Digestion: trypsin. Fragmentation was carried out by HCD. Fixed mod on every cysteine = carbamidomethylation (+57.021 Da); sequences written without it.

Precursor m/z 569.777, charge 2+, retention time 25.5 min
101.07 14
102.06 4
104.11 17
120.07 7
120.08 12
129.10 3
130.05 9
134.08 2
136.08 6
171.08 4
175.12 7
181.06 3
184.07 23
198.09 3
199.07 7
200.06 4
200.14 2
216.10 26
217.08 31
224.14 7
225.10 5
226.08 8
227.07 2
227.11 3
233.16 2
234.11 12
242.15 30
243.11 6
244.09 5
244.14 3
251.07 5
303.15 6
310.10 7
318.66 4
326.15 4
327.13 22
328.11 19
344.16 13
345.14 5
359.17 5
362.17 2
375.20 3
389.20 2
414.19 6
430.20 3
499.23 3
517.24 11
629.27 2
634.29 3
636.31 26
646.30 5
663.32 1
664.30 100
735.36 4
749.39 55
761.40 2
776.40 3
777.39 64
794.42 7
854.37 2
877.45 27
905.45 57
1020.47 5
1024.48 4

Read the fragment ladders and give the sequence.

A neutral mass of 1137.539 Da follows from the precursor at m/z 569.777 with charge 2+.

y ladder, read from the C-terminal end, beginning with water plus a proton (19.018):
y1 120.07: +101.05 = T
y2 234.11: +114.04 = N
y3 362.17: +128.06 = Q
From the end of the y ladder to the whole peptide (MH+): 776.38 = an unread stretch

From the N-terminus, the b series, with one proton (1.007) as its origin:
b2 244.14: +243.13 = perhaps D + K, or R + S (order unknown)
b3 359.17: +115.03 = D
b4 430.20: +71.03 = A
b5 517.24: +87.04 = S
b6 664.30: +147.06 = F
b7 777.39: +113.09 = L/I
b8 905.45: +128.06 = Q
Subtracting water and the last b ion from MH+: 215.09 = perhaps N + T, or Q + S (order unknown)

Result: (243.13 Da)DASFLQNT, incomplete where a mass is shown. L is written for L/I.

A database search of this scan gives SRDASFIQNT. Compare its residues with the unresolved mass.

243.13 Da is SR, whose residues add up to 243.133.
The whole peptide comes to 1137.541 Da, against 1137.539 measured.

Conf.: confident
Peak identities: 120.07 is y1, 234.11 is y2, 362.17 is y3, 244.14 is b2, 359.17 is b3, 430.20 is b4, 517.24 is b5, 664.30 is b6, 777.39 is b7, 389.20 is b7++, 905.45 is b8, 102.06 is y1-H2O, 216.10 is y2-H2O, 217.08 is y2-NH3, 344.16 is y3-H2O, 345.14 is y3-NH3, 227.11 is b2-NH3, 499.23 is b5-H2O, 646.30 is b6-H2O, 636.31 is a6, 749.39 is a7, 877.45 is a8, 242.15 is int(IQ), 243.11 is int(QN), 101.07 is immonium Q, 120.08 is immonium F